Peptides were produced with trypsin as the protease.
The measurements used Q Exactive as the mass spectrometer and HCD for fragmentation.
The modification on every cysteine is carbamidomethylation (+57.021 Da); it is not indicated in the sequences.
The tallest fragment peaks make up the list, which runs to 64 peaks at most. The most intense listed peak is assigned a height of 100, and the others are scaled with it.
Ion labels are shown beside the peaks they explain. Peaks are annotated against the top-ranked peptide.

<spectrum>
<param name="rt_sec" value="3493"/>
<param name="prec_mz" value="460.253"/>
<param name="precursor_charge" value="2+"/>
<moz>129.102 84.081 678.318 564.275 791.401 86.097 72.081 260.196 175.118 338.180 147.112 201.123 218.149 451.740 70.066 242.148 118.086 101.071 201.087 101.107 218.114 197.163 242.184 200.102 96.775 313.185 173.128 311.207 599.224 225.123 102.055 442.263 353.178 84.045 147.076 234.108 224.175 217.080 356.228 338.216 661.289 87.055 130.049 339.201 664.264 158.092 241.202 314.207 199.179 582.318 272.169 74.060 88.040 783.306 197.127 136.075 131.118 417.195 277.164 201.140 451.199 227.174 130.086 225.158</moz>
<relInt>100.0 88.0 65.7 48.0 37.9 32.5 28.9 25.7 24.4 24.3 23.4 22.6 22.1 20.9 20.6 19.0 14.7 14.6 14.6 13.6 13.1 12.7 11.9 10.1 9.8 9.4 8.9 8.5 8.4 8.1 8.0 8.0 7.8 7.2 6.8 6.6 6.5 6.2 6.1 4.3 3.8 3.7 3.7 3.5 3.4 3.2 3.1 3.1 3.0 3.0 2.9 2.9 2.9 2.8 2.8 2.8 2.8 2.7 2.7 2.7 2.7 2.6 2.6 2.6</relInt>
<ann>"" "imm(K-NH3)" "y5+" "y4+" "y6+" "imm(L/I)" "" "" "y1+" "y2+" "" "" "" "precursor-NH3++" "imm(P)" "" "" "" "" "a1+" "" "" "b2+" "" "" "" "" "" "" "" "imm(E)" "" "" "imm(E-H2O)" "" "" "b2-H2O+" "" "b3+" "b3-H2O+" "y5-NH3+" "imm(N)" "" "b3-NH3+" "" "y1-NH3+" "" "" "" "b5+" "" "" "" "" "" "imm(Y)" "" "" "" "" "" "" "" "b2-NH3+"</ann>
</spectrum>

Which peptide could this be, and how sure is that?
KLNPEYR
Assignment confidence: very high

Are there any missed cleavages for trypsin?
Yes; the enzyme missed 1, after K1.